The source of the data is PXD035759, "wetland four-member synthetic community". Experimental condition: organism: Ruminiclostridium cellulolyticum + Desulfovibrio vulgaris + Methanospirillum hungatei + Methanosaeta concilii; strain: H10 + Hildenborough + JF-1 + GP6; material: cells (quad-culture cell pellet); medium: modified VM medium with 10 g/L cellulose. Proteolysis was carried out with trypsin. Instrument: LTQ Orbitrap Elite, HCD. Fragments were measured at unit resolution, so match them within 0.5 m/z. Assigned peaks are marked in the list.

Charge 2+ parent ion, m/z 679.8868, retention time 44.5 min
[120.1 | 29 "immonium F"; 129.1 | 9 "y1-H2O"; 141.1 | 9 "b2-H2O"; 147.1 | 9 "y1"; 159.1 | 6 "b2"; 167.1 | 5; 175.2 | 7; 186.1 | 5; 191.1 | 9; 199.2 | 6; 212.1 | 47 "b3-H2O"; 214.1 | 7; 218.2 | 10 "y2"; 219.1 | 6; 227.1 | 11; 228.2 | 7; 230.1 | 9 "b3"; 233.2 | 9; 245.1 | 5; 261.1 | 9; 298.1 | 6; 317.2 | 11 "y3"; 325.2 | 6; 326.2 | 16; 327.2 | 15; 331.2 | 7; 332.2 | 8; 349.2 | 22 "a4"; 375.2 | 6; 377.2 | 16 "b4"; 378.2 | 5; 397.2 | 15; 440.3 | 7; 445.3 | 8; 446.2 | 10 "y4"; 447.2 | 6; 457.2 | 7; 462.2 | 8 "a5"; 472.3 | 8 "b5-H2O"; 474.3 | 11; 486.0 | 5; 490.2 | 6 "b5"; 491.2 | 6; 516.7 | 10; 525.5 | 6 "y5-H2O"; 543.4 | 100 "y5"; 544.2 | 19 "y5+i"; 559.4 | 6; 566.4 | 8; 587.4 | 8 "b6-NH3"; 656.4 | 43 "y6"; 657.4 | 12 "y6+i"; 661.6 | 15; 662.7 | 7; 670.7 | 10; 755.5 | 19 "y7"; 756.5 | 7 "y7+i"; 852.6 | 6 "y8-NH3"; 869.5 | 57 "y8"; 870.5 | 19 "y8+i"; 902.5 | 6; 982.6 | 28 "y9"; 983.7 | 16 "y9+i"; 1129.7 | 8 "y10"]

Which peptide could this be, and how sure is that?
GTAFINVIPEVAK [0.99]

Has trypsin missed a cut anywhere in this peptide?
No site was missed.

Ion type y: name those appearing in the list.
y1, y2, y3, y4, y5, y6, y7, y8, y9 and y10.

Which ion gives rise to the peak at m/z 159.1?
The peak at m/z 159.1 is assigned to b2, which represents the first 2 residues (GT), charge 1+.